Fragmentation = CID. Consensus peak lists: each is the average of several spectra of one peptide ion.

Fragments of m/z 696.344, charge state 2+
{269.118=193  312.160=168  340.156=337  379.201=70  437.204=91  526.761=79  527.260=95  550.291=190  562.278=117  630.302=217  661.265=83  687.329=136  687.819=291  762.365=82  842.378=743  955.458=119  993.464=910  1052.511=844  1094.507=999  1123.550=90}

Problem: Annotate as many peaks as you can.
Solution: 379.20 (y3), 630.30 (y5), 842.38 (y7), 955.46 (y8), 1052.51 (y9), 526.76 (y9²⁺), 1123.55 (y10), 562.28 (y10²⁺), 269.12 (b3), 340.16 (b4), 437.20 (b5), 550.29 (b6), 762.37 (b8), 312.16 (a4), 687.33 (precursor-H2O²⁺), 687.82 (precursor-NH3²⁺), 527.26 (y9²⁺ iso1)

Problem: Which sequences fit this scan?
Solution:
#1 PGNAPLPDNHGFR | confident

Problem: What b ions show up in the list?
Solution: b3, b4, b5, b6 and b8.

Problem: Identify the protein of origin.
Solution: Probable bifunctional methylthioribulose-1-phosphate dehydratase/enolase-phosphatase E1 (B4G0F3), residues 497 to 509.

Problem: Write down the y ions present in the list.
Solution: y3, y5, y7, y8, y9 and y10.